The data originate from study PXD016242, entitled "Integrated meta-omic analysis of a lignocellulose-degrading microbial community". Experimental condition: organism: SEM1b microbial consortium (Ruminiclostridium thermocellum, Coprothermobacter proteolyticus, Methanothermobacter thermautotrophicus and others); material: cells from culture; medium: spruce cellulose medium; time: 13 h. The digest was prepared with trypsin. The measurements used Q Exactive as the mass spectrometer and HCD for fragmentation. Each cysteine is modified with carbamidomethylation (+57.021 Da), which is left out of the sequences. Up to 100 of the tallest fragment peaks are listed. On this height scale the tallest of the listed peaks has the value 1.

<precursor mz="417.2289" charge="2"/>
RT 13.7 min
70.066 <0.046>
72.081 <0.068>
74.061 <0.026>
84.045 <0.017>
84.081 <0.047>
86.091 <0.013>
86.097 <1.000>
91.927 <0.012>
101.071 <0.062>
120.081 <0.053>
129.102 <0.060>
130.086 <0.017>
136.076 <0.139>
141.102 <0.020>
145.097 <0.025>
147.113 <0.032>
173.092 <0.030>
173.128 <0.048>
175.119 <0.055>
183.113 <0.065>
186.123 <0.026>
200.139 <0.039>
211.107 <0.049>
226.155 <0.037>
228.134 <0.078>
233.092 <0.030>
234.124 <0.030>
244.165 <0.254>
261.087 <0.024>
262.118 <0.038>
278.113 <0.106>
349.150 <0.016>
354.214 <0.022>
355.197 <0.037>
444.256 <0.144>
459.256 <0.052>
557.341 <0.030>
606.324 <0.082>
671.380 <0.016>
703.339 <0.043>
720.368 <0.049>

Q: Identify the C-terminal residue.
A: It is lysine (K).

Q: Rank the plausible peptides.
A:
#1 LNFSQPK | high, 99%

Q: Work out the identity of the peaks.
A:
ion	m/z
immonium P	70.066
immonium Q-17	84.045
immonium K-17	84.081
immonium L/I	86.097
immonium Q	101.071
immonium F	120.081
y1-18	129.102
y1-17	130.086
y1	147.113
a2	200.139
b2-17	211.107
y2-18	226.155
b2	228.134
int NF-28	234.124
y2	244.165
int NF	262.118
int NFS	349.150
y3-18	354.214
y3-17	355.197
y4	459.256
y5	606.324
y6-17	703.339
y6	720.368

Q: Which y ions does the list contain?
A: y1, y2, y4, y5 and y6.

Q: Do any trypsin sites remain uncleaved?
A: None present.

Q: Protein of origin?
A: Aminotransferase, class I (COPRO5265_0556, B5Y814, Coprothermobacter proteolyticus), residues 378 to 384.